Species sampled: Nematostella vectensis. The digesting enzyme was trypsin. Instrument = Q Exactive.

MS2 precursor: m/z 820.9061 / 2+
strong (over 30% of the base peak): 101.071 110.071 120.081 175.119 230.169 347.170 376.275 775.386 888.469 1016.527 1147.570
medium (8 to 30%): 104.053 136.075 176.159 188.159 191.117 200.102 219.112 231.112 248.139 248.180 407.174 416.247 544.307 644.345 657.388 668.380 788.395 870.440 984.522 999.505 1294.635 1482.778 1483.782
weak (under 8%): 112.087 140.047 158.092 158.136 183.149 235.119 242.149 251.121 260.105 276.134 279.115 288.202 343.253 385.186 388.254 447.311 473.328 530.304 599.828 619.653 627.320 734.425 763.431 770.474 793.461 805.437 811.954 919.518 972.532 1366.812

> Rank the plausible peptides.
FAQFMQLMNNQLR [very strong, 99%]

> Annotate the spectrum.
immonium Q 101.071, immonium M 104.053, immonium R-NH3 112.087, immonium F 120.081, y1-NH3 158.092, y1 175.119, a2 191.117, AQ internal 200.102, b2 219.112, QL internal 242.149, QF-CO internal 248.139, FM-CO internal 251.121, MQ internal 260.105, QF internal 276.134, FM internal 279.115, y2 288.202, b3 347.170, QFM internal 407.174, y4 530.304, y5-NH3 627.320, y5 644.345, y6 775.386, y7 888.469, y8-NH3 999.505, y8 1016.527, y9 1147.570, y10 1294.635

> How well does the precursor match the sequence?
Calc. m/z 820.9054, error +0.8 ppm.

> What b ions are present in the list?
b2 and b3.